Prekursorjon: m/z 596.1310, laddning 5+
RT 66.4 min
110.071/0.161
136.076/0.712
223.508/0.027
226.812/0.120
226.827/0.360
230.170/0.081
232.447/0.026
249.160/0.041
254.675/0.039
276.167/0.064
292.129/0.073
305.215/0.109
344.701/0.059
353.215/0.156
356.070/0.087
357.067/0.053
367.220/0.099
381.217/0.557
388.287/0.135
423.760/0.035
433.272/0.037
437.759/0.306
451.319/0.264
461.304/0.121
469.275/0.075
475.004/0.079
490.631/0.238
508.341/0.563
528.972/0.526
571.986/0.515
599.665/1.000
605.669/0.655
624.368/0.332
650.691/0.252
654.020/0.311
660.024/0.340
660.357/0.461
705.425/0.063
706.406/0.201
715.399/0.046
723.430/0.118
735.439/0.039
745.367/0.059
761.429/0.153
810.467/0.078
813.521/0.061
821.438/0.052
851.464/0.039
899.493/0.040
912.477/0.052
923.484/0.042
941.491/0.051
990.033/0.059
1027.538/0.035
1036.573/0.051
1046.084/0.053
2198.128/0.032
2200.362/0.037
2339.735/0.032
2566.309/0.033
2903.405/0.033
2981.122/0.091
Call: (+304.21)-GVYHLYK(+304.21)DETYLYQSGK(+304.21) [99%]
Bonds covered: 12 of 16; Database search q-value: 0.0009; Observed mass: 2975.619 Da; Residues the ladder does not order: G1-V2, Y6-K7, L12-Y13, Q14-S15
Annotated peaks: 110.071 = H immonium | 136.076 = Y immonium | 254.675 = y2^2+ | 292.129 = internal-YQ | 305.215 = intact tag | 353.215 = y4-H2O^2+ | 381.217 = b4^2+ | 437.759 = b5^2+ | 451.319 = y1 | 461.304 = b2 | 490.631 = b7^3+ | 508.341 = y2 | 528.972 = b8^3+ | 571.986 = b9^3+ | 605.669 = b10^3+ | 624.368 = b3 | 660.024 = b11^3+ | 660.357 = b11^3+ iso1 | 705.425 = y4-H2O | 706.406 = y4-NH3 | 723.430 = y4 | 735.439 = b7^2+ | 761.429 = b4 | 899.493 = b10-NH3^2+

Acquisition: Peptides were produced with trypsin as the protease. MS/MS acquired on Orbitrap Fusion Lumos.